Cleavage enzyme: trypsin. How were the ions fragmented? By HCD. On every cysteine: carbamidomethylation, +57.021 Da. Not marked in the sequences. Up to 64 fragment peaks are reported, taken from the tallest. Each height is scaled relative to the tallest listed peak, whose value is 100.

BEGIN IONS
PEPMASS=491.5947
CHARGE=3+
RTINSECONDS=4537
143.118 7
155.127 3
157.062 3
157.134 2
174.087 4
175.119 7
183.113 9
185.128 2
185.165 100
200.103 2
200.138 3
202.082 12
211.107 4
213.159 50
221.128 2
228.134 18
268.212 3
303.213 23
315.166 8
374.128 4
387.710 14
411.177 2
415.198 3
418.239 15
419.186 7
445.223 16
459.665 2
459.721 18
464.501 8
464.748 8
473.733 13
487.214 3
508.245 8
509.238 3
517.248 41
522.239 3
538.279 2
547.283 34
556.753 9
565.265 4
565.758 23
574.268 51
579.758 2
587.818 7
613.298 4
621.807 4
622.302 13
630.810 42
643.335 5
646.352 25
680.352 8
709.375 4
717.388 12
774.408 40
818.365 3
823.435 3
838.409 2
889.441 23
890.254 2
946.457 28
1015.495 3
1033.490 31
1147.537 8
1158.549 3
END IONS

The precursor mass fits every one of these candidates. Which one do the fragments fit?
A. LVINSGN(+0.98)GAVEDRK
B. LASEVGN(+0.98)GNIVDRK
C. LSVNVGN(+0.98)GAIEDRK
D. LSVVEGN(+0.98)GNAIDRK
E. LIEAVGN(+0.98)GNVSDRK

Answer: A
How many b and y ions match? 18 for A, 4 for B, 4 for C, 3 for D and 3 for E.

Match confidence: 99%
Fragment ions:
internal NS-CO	174.09
a2+	185.17
internal IN-CO	200.14
internal NS	202.08
b2+	213.16
internal IN	228.13
y2+	303.21
y5-NH3++	315.17
internal NSGN(+0.98)	374.13
y7++	387.71
y3+	418.24
y8++	445.22
y9++	473.73
y10-H2O++	508.25
y10++	517.25
y4+	547.28
y11-H2O++	565.27
y11-NH3++	565.76
y11++	574.27
y12-H2O++	621.81
y12-NH3++	622.30
y12++	630.81
y5+	646.35
y13++	680.35
y6+	717.39
y7+	774.41
y8+	889.44
y9+	946.46
y10+	1033.49
y11+	1147.54